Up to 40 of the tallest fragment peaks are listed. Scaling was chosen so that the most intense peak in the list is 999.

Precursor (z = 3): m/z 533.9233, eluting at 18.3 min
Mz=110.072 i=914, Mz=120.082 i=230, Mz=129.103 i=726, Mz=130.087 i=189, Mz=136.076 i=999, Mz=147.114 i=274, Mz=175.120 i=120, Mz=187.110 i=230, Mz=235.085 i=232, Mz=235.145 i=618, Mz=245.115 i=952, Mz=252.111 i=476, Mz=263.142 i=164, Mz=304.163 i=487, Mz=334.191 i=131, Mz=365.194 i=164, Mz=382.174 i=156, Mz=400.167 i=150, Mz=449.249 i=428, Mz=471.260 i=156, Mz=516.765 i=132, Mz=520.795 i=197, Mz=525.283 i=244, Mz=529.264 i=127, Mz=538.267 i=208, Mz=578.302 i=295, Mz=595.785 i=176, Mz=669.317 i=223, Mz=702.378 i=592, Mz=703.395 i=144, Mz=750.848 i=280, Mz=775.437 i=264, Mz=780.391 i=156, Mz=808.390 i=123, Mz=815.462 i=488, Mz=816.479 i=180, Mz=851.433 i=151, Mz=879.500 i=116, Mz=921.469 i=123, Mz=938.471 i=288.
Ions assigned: y2 +PE (245.12), y3 +H (382.17), y5 +PV (578.30), y7 +TT (780.39), y8 +A (851.43), y9 +S (938.47), y10^2+ +H (538.27), y11^2+ +D (595.79), y12^2+ +F (669.32), y13^2+ +Y (750.85), b2 +VY (263.14), y10-H2O^2+ (529.26), a2 (235.15), internal-PVH (334.19), internal-FDH (400.17), immonium H (110.07), immonium F (120.08), immonium Y (136.08)
Best candidate: VYFDHSATTPVHPE [confident, 99%]
Elemental formula: C73H102N18O23
Intensity explained: 51%
Backbone bonds with an ion: 10 of 13
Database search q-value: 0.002
Precursor neutral mass: 1598.748 Da
Stretches of unproven order: P10-V11, P13-E14

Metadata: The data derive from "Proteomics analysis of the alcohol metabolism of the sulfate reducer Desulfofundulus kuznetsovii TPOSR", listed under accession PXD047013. This sample is of Desulfofundulus sp. TPOSR origin. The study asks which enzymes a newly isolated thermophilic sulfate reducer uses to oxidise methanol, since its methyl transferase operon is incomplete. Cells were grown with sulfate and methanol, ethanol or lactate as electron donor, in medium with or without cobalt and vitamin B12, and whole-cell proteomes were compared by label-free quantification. The sample: strain: TPOSR (DSM 110707); genome: GCF_011393055.1; material: cells; treatment: methanol (20 mM) as electron donor; time: mid-exponential phase. The protease here was trypsin. Instrument used: Orbitrap Exploris 480. Fragmentation used: HCD.